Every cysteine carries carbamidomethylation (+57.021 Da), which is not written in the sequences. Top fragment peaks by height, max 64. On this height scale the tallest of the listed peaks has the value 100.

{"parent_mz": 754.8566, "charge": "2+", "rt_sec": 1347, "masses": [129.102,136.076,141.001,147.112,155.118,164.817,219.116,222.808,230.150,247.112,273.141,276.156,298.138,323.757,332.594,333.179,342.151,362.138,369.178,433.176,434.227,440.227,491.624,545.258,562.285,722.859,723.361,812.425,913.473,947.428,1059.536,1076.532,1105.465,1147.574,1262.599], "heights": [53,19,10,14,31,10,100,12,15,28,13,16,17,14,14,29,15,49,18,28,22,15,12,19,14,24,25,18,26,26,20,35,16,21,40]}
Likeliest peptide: M[Oxidation]VDAYTHIQTKGE 99%
Modifications: oxidation on M1
Chemical formula: C64H101N17O23S
Monoisotopic mass: 1507.6977 Da
Share of listed intensity explained: 68%
Backbone bonds with an ion: 8 of 12
From protein: Thioredoxin peroxidase (Fjoh_2117, A5FI28)
Protein's organism: Flavobacterium johnsoniae
Neutral mass: 1507.699 Da
Termini: one end was not made by the enzyme
Stretches of unproven order: M1-V2, H7-I8, K11-E13
Ion assignments: y3 at 333.179; y4 at 434.227; y5 at 562.285; y7 at 812.425; y8 at 913.473; y9 at 1076.532; y10 at 1147.574; y11 at 1262.599; b2 at 247.112; b3 at 362.138; b4 at 433.176; b8 at 947.428; y5-NH3 at 545.258; b3-CH4SO at 298.138; b4-CH4SO at 369.178; a2 at 219.116; prec-CH4SO++ at 722.859; int. TK at 230.150; Imm-Y at 136.076; prec-CH4SO++ M+1 at 723.361

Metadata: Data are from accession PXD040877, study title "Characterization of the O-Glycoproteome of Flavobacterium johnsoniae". Sample organism: Flavobacterium johnsoniae UW101. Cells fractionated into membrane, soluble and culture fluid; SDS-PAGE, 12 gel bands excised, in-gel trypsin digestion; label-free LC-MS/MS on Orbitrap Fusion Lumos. Sample details: strain: UW101; extract: SDS-PAGE gel bands, trypsin digest. Enzymatic digestion was performed using trypsin. Mass spectrometer used: Orbitrap Fusion Lumos.